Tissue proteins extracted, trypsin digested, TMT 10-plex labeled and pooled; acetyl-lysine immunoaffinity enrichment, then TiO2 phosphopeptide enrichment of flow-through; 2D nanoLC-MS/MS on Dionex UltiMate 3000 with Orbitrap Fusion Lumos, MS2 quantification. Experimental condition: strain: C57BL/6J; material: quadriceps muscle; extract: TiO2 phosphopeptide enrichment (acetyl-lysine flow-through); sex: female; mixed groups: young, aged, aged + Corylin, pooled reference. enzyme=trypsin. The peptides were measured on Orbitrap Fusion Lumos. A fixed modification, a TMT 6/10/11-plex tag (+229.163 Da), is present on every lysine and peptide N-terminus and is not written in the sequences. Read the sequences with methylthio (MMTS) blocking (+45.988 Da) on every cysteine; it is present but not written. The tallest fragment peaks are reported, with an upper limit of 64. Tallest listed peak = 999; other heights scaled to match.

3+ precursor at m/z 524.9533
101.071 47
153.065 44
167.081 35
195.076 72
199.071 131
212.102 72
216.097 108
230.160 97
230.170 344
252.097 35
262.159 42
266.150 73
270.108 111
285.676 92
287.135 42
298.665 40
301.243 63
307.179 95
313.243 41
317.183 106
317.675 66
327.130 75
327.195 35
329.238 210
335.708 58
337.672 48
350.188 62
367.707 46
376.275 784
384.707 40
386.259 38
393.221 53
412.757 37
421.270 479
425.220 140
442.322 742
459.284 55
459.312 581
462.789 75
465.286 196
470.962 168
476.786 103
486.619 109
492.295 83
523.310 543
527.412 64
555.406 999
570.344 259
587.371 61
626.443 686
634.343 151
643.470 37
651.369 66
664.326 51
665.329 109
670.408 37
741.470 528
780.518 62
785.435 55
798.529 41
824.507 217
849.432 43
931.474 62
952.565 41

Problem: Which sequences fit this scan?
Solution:
1. VLIADT(+79.97)QM(+15.99)K: 99%

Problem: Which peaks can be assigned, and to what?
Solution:
y1+	376.275
y2+	523.310
y2++	262.159
y3+	651.369
b1+	329.238
b2+	442.322
b3+	555.406
b4+	626.443
b5+	741.470
y2-CH4SO+	459.312
y2-CH4SO++	230.160
y3-CH4SO+	587.371
y3-NH3+	634.343
y3-NH3++	317.675
y4-H3PO4++	367.707
y5-H3PO4+	849.432
y5-H3PO4++	425.220
b6-H3PO4+	824.507
b7-H3PO4+	952.565
a1+	301.243
a3+	527.412
p-H3PO4+++	492.295
immonium Q	101.071
cleaved tag	230.170

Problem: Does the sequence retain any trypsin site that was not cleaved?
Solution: It has none.

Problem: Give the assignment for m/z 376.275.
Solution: Peak at m/z 376.275, assigned y1+: the last residue (K), charge 1+.